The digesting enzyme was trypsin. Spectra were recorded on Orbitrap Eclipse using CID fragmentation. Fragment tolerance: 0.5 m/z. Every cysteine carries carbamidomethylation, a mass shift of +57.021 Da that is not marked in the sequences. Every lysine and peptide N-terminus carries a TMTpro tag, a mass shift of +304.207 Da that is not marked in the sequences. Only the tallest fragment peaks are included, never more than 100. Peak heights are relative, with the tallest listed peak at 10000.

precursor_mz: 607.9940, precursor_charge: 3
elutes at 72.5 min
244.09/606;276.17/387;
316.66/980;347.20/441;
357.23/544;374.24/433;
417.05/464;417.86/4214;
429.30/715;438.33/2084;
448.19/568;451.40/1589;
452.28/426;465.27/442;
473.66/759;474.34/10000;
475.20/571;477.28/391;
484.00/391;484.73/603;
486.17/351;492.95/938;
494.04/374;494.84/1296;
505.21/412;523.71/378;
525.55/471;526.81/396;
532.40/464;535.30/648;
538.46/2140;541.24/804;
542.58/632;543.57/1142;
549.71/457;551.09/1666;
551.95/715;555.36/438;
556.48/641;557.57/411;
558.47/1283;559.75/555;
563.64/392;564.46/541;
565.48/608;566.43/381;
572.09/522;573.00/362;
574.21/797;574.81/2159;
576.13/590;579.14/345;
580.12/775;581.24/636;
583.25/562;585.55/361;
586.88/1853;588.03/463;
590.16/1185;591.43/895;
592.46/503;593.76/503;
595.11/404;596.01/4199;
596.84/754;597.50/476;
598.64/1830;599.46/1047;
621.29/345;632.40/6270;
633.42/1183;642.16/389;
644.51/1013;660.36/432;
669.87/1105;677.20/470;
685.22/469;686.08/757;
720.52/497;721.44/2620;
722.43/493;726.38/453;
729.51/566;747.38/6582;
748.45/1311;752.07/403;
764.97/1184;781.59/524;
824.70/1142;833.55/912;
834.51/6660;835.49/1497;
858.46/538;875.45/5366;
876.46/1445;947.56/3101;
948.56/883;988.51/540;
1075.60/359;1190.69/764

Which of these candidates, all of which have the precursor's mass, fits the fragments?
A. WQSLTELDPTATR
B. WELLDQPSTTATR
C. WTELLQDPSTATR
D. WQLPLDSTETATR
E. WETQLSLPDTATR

Answer: C, WTELLQDPSTATR.

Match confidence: very high
Peak identities: 474.34 is b5^2, 834.51 is b4, 747.38 is y7, 632.40 is y6, 875.45 is y8, 417.86 is b4^2, 596.01 is b7^2, 947.56 is b5, 721.44 is b3, 538.46 is b6^2, 438.33 is y8^2, 586.88 is b7-18^2, 835.49 is b4 iso1, 876.46 is y8 iso1, 748.45 is y7 iso1, 494.84 is y9^2, 764.97 is b11-18^2, 633.42 is y6 iso1, 824.70 is b12^2, 644.51 is b8^2, 316.66 is y6^2, 948.56 is b5 iso1, 1190.69 is b7, 535.30 is y5, 448.19 is y4, 564.46 is a2, 988.51 is y9, 722.43 is b3 iso1, 347.20 is y3, 374.24 is y7^2, 276.17 is y2, 1075.60 is b6